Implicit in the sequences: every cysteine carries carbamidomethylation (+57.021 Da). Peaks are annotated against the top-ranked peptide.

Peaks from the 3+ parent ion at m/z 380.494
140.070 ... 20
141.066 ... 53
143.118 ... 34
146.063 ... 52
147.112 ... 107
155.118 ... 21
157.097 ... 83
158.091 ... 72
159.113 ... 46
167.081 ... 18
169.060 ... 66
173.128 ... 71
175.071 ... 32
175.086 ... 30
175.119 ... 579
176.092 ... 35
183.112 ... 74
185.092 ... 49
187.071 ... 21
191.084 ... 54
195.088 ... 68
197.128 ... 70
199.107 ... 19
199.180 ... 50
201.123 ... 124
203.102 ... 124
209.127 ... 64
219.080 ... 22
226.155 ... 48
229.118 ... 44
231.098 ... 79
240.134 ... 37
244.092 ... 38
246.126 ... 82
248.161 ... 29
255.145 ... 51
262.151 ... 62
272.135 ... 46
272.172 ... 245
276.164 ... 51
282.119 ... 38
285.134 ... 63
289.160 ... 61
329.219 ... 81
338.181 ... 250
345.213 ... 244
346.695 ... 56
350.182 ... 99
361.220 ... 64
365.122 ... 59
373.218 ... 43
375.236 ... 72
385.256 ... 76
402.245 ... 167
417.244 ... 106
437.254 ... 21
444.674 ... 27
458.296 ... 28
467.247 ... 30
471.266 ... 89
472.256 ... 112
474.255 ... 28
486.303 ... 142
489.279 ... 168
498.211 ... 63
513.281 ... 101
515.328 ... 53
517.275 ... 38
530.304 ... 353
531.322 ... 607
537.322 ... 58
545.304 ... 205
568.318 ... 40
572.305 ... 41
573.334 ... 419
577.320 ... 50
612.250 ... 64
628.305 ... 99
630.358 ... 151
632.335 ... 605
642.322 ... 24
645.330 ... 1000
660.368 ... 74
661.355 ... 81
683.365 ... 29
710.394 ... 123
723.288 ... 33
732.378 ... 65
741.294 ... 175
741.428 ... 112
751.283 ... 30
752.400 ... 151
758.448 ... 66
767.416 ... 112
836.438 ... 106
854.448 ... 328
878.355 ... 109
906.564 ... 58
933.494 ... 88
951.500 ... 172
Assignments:
y1-NH3+: 158.091
y1+: 175.119
b3-H2O++: 191.084
y2+: 338.181
y3+: 498.211
y4+: 612.250
y5-H2O+: 723.288
y5+: 741.294
y6+: 878.355
Top hit: NFHENCYR
Confidence: 90%
Not ruled out: -
Mods: only the fixed ones
Calculated mass: 1138.4614 Da
Intensity explained: 13%
Bonds covered: 6 of 7
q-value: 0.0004
Neutral mass: 1138.460 Da
Order not fixed by the main ion series: N1-F2

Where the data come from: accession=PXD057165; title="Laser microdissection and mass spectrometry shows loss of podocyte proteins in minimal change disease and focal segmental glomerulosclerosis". Organism of origin: Homo sapiens. FFPE kidney sections on PEN slides, deparaffinized; glomeruli laser-microdissected; proteins extracted by heating at 98°C in Tris/zwittergent, reduced with TCEP, alkylated with iodoacetamide, digested with trypsin/LysC; label-free LC-MS/MS on Q Exactive. The protease here was trypsin. Instrument | Q Exactive.